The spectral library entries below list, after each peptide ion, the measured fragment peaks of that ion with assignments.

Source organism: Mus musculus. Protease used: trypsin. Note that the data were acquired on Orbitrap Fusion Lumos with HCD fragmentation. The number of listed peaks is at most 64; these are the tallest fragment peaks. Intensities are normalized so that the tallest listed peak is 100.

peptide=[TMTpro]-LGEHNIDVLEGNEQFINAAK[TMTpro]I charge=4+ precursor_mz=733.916
	101.071	5 <imm. Q>
	102.055	8 <imm. E>
	102.128	27
	110.071	5 <imm. H>
	120.081	41 <imm. F>
	172.071	5 <int. GN>
	178.256	8
	178.266	7
	230.170	8
	233.165	6
	240.098	5
	244.092	4 <int. NE>
	283.104	6 <int. EGN-H2O>
	284.087	5
	301.114	6 <int. EGN>
	305.214	8 <whole tag>
	325.188	6
	371.214	14 <b4²⁺>
	388.288	8
	392.246	12
	394.136	6
	412.145	4
	418.297	5 <b1>
	428.236	37 <b5²⁺>
	451.320	66
	470.780	7
	484.778	18 <b6²⁺>
	522.357	16
	533.778	6 <b7-NH3²⁺>
	540.119	18
	542.292	98 <b7²⁺>
	575.631	11
	577.828	17
	591.826	100 <b8²⁺>
	593.395	9
	603.378	5
	604.362	10 <b3>
	634.370	5
	648.367	39 <b9²⁺>
	690.411	40
	712.889	43 <b10²⁺>
	718.405	30
	719.441	23
	741.403	23 <b11²⁺>
	775.912	6
	784.425	5
	789.913	5 <b12-NH3²⁺>
	798.421	28 <b12²⁺>
	803.495	31 <y5-NH3>
	809.408	5
	831.489	13
	855.464	8 <b5>
	862.943	32 <b13²⁺>
	871.457	8
	882.943	5
	918.463	9 <b14-NH3²⁺>
	925.533	9
	926.971	18 <b14²⁺>
	950.564	15
	968.547	9 <b6>
	1000.507	5 <b15²⁺>
	1083.574	11 <b7>
	1182.645	14 <b8>
	1295.730	6 <b9>
Estimated probability: 90%

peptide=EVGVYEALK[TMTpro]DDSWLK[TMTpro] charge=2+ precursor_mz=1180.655
	101.047	6
	101.638	6
	102.381	8
	104.031	7
	111.550	7
	115.530	8
	119.524	8
	136.076	16 <imm. Y>
	146.598	11
	149.073	10
	149.080	10
	149.090	11
	149.108	9
	149.116	16
	149.125	31
	149.134	49
	149.144	84
	149.154	84
	149.163	53
	149.172	20
	149.181	18
	149.190	18
	149.199	12
	149.208	13
	149.340	14
	171.579	11
	178.262	100
	211.107	29 <b2-H2O>
	214.775	11
	229.119	12 <b2>
	230.170	34
	233.180	20
	293.114	16
	305.214	33 <whole tag>
	339.203	33
	348.434	12
	357.211	14 <a4>
	372.825	11
	385.209	14 <b4>
	442.977	12
	451.321	94 <y1>
	452.225	12
	530.260	15 <b5-H2O>
	564.405	41 <y2>
	590.374	14
	663.362	15 <int. K[TMTpro]DD>
	750.485	25 <y3>
	776.443	14 <int. LK[TMTpro]DD>
	790.988	12
	837.516	47 <y4>
	842.495	22 <y9²⁺>
	952.545	21 <y5>
	1067.571	37 <y6>
	1139.592	15
	1293.734	16 <b9>
	1523.793	20 <b11>
Estimated probability: 99%

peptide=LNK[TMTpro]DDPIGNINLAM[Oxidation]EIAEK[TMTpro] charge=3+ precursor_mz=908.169
	172.072	7 <int. GN>
	178.254	8
	178.264	30
	183.113	5
	183.149	22 <int. PI-CO>
	200.139	8 <a2>
	202.053	5
	211.144	9 <int. PI>
	219.080	6 <int. AM[Oxidation]>
	228.134	17 <b2>
	230.171	16
	240.134	5
	249.091	5 <int. M[Oxidation]E-CO>
	277.086	12 <int. M[Oxidation]E>
	285.157	6 <int. IGN>
	299.171	5 <int. NLA>
	305.215	19 <whole tag>
	348.123	10 <int. AM[Oxidation]E>
	382.208	11 <int. PIGN>
	388.288	17
	390.169	6 <int. M[Oxidation]EI>
	437.732	5
	451.320	64 <y1>
	479.781	11
	495.293	8 <int. PIGNI>
	512.282	6
	550.819	6 <b7²⁺>
	580.363	54 <y2>
	609.333	5 <int. PIGNIN>
	613.839	6
	619.326	7
	627.836	14 <b9-NH3²⁺>
	633.390	6 <y3-H2O>
	636.349	10 <b9²⁺>
	650.399	5
	651.400	100 <y3>
	660.436	7 <b3>
	662.378	6 <int. NK[TMTpro]D>
	663.367	12 <int. K[TMTpro]DD>
	684.377	6 <b10-NH3²⁺>
	692.893	13 <b10²⁺>
	732.892	5
	741.399	5 <b11-NH3²⁺>
	741.903	5 <b11-NH3²⁺+i>
	764.487	34 <y4>
	775.463	19 <b4>
	777.405	19 <int. NK[TMTpro]DD>
	797.937	5 <b12-NH3²⁺>
	833.463	5 <b13-NH3²⁺>
	872.482	7 <b5-H2O>
	890.490	68 <b5>
	893.530	24 <y5>
	958.554	5
	976.563	25 <y6-CH4SO>
	987.545	9 <b6>
	1040.565	10 <y6>
	1047.600	25 <y7-CH4SO>
	1072.634	8 <a7>
	1100.629	18 <b7>
	1111.603	11 <y7>
	1157.645	8 <b8>
	1271.700	12 <b9>
	1274.726	7 <y9-CH4SO>
	1384.783	5 <b10>
Estimated probability: 99%